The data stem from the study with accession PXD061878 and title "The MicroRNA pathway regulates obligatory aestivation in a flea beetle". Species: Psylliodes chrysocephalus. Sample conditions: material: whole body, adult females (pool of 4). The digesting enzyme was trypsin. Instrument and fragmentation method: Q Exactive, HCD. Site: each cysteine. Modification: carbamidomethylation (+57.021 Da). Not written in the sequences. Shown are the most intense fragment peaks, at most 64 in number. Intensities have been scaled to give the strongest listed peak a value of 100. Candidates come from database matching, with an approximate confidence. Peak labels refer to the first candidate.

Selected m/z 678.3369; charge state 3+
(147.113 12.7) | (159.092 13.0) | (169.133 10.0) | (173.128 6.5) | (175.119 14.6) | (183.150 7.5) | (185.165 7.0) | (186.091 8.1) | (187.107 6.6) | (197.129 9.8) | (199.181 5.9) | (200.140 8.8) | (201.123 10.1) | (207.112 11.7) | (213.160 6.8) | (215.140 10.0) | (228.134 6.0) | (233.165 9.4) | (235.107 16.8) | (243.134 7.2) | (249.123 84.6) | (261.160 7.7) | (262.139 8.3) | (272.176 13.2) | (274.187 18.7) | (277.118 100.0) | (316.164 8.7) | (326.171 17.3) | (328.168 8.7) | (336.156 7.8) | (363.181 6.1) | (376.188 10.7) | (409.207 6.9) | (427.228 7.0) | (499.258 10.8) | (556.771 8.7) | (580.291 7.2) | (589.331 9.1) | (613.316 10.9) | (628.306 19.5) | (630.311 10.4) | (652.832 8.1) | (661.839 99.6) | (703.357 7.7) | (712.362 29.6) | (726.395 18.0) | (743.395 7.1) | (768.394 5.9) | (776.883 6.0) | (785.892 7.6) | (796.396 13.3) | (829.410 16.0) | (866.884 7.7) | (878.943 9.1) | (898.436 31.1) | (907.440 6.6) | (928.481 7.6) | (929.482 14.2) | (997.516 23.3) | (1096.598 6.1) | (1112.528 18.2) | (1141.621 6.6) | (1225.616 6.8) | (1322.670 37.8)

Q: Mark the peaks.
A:
- y1, 175.119
- y2, 274.187
- y5, 589.331
- y6, 726.395
- y8, 898.436
- y9, 997.516
- y9^2+, 499.258
- y10, 1112.528
- y10^2+, 556.771
- y11, 1225.616
- y11^2+, 613.316
- y12, 1322.670
- y12^2+, 661.839
- y13^2+, 712.362
- y14^2+, 785.892
- y15^2+, 829.410
- y16^2+, 878.943
- b2, 277.118
- b3, 376.188
- y12-H2O^2+, 652.832
- y13-H2O^2+, 703.357
- y14-H2O^2+, 776.883
- a2, 249.123
- int. VS, 187.107
- int. SF-CO, 207.112
- int. SF, 235.107
- int. PID, 326.171
- int. SFT, 336.156

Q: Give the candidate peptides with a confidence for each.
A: FEVSFTPIDVGDHSVEVR - 99%